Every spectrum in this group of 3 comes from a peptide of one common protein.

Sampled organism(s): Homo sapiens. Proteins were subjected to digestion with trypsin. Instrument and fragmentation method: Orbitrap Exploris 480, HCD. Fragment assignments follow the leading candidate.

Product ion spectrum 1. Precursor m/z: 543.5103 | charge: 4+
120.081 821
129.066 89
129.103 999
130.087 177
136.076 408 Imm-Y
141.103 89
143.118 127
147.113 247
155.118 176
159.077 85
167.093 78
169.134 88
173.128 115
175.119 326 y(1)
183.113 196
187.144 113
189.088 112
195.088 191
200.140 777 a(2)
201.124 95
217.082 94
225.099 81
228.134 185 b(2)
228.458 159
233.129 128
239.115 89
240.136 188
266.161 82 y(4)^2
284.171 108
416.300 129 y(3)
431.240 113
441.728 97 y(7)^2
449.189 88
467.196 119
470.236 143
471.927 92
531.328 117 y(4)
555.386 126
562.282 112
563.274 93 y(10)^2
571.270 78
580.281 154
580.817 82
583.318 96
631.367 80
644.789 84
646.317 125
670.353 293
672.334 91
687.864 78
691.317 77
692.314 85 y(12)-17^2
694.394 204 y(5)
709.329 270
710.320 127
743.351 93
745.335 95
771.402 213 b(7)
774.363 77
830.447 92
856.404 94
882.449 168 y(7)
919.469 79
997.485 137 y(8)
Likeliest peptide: NLASEKQQM[Oxidation]GADGMYDKLR
Confidence in the match: very high
Alternatives: n/a
Further peaks fit a co-eluting peptide: GHNGTIEFTSLDAHK (3+, m/z 542.93): y(1) (147.113), b(2) (195.088), y(2) (284.171), y(4) (470.236), y(5) (583.318), y(6) (670.353), b(7) (709.329)

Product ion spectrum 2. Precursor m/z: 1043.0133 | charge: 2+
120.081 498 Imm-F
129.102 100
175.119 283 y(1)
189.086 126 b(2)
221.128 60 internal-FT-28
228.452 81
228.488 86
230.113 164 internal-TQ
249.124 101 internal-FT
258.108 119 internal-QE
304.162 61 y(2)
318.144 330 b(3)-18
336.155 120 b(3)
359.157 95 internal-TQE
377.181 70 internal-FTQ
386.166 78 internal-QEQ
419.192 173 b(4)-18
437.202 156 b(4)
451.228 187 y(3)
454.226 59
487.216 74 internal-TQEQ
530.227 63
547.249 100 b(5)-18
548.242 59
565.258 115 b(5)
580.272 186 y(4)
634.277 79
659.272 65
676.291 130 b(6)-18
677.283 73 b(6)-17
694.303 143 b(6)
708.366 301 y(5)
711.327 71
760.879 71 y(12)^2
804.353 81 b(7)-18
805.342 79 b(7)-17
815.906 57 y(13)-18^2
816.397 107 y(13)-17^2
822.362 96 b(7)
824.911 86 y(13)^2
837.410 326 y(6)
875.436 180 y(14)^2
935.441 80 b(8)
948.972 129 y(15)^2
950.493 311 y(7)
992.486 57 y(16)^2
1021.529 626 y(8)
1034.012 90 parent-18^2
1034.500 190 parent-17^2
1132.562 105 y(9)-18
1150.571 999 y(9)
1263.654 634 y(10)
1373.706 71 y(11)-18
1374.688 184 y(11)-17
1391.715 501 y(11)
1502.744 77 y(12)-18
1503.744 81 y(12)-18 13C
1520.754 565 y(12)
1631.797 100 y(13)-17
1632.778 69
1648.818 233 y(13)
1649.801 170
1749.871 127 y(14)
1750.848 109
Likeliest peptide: TSFTQEQIEALEKEFER
Confidence in the match: very high
Alternatives: n/a

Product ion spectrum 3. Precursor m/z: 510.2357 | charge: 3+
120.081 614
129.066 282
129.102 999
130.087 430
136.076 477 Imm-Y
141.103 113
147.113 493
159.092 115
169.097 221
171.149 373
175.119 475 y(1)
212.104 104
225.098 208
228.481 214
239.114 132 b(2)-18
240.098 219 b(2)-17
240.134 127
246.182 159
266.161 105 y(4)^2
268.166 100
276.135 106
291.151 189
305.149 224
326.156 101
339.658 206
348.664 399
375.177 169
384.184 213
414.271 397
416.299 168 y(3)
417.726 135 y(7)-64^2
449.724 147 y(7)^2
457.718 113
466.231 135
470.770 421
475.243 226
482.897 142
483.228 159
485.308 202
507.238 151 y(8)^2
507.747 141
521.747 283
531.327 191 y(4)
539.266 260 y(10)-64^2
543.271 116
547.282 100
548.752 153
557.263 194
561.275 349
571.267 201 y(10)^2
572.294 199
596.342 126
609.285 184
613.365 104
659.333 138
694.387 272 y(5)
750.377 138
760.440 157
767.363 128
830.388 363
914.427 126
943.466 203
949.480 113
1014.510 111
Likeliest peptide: QQMGADGM[Oxidation]YDKLR
Confidence in the match: very high
Alternatives: n/a
Further peaks fit a co-eluting peptide: VVDNSALGNSPYHR (3+, m/z 510.25): y(3) (475.243), y(4) (572.294), y(7) (830.388), y(9) (1014.510)

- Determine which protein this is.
  Paired box protein Pax-6 (PAX6, P26367).

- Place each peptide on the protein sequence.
  NLASEKQQMGADGMYDKLR (129-147), QQMGADGMYDKLR (135-147), TSFTQEQIEALEKEFER (215-231).

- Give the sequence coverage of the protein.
  They cover 9% of the protein, 36 of its 422 residues.